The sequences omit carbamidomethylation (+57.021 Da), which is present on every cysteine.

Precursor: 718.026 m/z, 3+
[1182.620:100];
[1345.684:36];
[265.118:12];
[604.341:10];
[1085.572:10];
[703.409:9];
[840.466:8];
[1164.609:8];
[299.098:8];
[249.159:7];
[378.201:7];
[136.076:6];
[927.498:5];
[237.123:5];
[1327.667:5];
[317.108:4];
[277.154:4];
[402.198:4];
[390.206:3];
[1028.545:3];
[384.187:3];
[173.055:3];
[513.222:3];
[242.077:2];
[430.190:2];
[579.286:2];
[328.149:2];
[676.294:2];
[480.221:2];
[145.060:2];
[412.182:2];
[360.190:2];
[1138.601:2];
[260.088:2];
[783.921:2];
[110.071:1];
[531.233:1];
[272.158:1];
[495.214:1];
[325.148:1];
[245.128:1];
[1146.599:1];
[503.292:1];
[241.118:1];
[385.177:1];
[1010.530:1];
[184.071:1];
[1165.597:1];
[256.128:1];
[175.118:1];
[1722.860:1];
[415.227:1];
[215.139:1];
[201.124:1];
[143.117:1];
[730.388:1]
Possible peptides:
1. DGSGLTYIYPGTSHVTLGGTR - high
Chemical formula: C94H146N26O32
Calculated monoisotopic mass: 2151.0596 Da
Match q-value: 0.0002
Neutral mass: 2151.056 Da
Fragment annotation: 1182.620 y12, 1345.684 y13, 265.118 internal TY, 604.341 y6, 1085.572 y11, 703.409 y7, 840.466 y8, 1164.609 y12-H2O, 299.098 b4-H2O, 249.159 internal YI-CO, 378.201 internal LTY, 136.076 immonium Y, 927.498 y9, 237.123 internal TY-CO, 1327.667 y13-H2O, 317.108 b4, 277.154 internal YI, 402.198 a5, 390.206 y4, 1028.545 y10, 173.055 b2, 242.077 b3-H2O, 430.190 b5, 579.286 internal PGTSHV, 676.294 b7-H2O, 480.221 internal PGTSH, 145.060 a2, 412.182 b5-H2O, 360.190 internal LTY-H2O, 260.088 b3, 110.071 immonium H, 531.233 b6, 272.158 internal GLT, 503.292 y5, 1010.530 y10-H2O, 1165.597 y12-NH3, 256.128 internal PGT, 175.118 y1, 1722.860 y16, 215.139 internal LT, 201.124 internal VT

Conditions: The sample: material: cells. Digestion was done with trypsin. Acquisition was done on Orbitrap Fusion Lumos.